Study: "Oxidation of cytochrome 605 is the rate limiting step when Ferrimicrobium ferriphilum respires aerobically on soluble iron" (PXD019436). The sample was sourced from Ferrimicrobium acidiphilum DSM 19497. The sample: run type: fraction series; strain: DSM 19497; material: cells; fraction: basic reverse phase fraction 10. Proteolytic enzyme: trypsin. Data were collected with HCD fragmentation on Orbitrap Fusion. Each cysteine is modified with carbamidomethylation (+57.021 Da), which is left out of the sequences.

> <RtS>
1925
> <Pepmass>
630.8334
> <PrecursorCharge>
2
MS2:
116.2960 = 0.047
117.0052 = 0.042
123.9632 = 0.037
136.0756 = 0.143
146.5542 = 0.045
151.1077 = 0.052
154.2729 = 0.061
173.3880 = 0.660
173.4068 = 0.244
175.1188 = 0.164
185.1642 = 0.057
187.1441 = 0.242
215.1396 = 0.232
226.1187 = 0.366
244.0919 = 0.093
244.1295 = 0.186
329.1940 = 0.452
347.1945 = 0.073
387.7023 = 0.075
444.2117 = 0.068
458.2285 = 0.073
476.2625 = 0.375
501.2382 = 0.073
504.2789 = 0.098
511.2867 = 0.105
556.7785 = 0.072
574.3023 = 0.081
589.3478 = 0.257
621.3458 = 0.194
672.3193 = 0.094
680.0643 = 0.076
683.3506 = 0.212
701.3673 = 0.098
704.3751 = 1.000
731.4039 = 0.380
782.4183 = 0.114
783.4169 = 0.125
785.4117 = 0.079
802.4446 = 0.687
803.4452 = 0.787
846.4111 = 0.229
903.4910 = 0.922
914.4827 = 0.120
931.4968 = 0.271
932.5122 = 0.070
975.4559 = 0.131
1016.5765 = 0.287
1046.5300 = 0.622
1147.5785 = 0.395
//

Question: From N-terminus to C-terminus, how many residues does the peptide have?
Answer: It contains 11 residues.

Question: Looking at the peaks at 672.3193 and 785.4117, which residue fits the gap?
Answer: The gap is 113.0924, which matches leucine or isoleucine (L/I), residue mass 113.0841.

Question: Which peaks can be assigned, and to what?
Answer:
175.1188 → y1
187.1441 → a2
215.1396 → b2
244.0919 → internal DQ
329.1940 → y3
444.2117 → internal TDQV
458.2285 → b4
476.2625 → y4
589.3478 → y5
672.3193 → b6
704.3751 → y6
785.4117 → b7
803.4452 → y7
914.4827 → y8-NH3
931.4968 → y8
1046.5300 → y9
1147.5785 → y10

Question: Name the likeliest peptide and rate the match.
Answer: ITDQVDLFPGR (prob. 0.99)
Probable co-eluting peptide: GSVLTAVQEVTR [z=2] - b3 244.1295, y4 504.2789, y6 731.4039, y7 802.4446, y8 903.4910, y9 1016.5765